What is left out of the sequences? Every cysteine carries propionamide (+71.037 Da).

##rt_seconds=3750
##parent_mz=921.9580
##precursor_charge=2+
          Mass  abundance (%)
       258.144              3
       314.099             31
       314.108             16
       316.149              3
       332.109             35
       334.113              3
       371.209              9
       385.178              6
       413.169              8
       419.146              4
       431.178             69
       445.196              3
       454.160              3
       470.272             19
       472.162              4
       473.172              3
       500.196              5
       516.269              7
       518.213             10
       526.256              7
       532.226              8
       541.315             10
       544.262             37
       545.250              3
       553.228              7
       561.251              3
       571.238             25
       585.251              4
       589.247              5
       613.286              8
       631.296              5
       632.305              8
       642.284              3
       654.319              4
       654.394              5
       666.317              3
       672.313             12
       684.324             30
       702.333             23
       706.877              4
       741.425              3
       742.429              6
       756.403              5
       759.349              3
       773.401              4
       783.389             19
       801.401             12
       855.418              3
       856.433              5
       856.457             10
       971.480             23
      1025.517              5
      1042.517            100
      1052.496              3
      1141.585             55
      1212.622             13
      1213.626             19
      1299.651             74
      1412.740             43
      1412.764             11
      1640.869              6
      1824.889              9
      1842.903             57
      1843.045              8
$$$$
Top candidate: DSEVLSAVADDSLAVSHK
Probability: 99%
Modified residues: none | Formula: C77H127N21O31 | Theoretical neutral mass: 1841.9007 Da | Error: +0.4 ppm | From protein: Ankyrin-2 (ANK2, Q01484) | Residues: 2417-2434 | Neutral mass: 1841.901 Da
Labelled peaks: 371.209 = y3, 470.272 = y4, 541.315 = y5, 654.394 = y6, 741.425 = y7, 856.457 = y8, 971.480 = y9, 1042.517 = y10, 1141.585 = y11, 1212.622 = y12, 1299.651 = y13, 1412.740 = y14, 706.877 = y14++, 756.403 = y15++, 1640.869 = y16, 332.109 = b3, 431.178 = b4, 544.262 = b5, 631.296 = b6, 702.333 = b7, 801.401 = b8, 314.099 = b3-H2O, 413.169 = b4-H2O, 526.256 = b5-H2O, 613.286 = b6-H2O, 684.324 = b7-H2O, 783.389 = b8-H2O, 516.269 = a5, 773.401 = a8, 1842.903 = precursor, 258.144 = int(SAV), 316.149 = int(SEV), 1213.626 = y12 13C

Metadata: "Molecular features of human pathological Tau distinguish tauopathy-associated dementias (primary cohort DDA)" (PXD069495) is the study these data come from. The sample was taken from Homo sapiens. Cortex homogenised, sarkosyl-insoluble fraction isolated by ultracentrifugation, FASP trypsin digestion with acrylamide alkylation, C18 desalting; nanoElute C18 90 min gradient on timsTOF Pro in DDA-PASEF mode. Conditions of this sample: material: cerebral cortex; clinical group: Alzheimer disease; extract: sarkosyl-insoluble fraction. Proteins were proteolysed with trypsin. Which instrument? timsTOF Pro.